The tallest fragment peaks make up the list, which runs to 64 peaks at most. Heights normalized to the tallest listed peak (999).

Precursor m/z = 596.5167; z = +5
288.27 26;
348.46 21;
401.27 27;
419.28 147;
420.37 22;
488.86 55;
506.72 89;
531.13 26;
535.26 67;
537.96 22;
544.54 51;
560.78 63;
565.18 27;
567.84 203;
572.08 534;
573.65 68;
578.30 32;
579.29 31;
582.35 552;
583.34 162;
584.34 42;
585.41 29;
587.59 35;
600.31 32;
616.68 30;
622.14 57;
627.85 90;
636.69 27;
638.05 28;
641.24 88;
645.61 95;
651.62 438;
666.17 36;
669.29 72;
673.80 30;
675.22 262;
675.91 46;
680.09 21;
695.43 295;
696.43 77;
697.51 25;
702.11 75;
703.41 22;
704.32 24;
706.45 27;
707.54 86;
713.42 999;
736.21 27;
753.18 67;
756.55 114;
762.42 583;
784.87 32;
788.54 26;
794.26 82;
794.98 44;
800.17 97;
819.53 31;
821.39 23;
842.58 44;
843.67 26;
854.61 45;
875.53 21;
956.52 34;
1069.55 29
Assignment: VRQDKEPLKPNPDLSYAANFLYMLR
P(correct): 50%
Close rivals: VRQDKEPIKPNPDLSYAANFLYMLR (50%)
These differ only by I and L, which have the same mass.
Explained peaks, assuming the first:
288.27 y2
419.28 y3
582.35 y4
695.43 y5
842.58 y6
956.52 y7
756.55 b6
702.11 b12++
506.72 b13+++
627.85 b16+++
651.62 b17+++
713.42 b19+++
762.42 b20+++
800.17 b21+++
401.27 y3-H2O
675.22 b18+++ or y11++
420.37 y3 isotope
583.34 y4 isotope
696.43 y5 isotope
843.67 y6 isotope

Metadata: Taxon: Staphylococcus aureus subsp. aureus str. Newman. Experimental condition: strain: Newman; material: cells; medium: chemically defined medium without methionine; treatment: methionine addition after methionine deprivation; dose: 10 mM methionine; time: 240 min after methionine addition; method: Orbitrap Elite, label-free. The peptides come from proteins digested with trypsin. These are CID spectra. Expect fragment mass errors of up to 0.5 m/z.